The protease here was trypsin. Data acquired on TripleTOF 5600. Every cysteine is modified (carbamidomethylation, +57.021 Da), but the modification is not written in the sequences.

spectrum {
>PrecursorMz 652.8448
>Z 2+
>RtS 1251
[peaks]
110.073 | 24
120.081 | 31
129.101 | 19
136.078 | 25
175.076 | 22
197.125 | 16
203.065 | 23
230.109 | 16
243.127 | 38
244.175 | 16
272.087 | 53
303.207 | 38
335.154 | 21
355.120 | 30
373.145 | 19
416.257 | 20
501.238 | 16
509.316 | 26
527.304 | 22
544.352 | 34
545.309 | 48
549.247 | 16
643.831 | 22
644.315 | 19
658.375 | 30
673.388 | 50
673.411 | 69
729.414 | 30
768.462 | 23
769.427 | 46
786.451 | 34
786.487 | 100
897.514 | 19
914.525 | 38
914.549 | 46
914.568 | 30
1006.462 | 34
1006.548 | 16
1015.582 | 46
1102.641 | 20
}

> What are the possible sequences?
- DSSTQIEQLRK - 0.99

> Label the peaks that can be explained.
- 303.207: y2
- 544.352: y4
- 673.388: y5
- 786.487: y6
- 914.549: y7
- 1015.582: y8
- 1102.641: y9
- 203.065: b2
- 129.101: y1-H2O
- 768.462: y6-H2O
- 897.514: y7-NH3
- 272.087: b3-H2O
- 643.831: p-H2O^2+
- 644.315: p-NH3^2+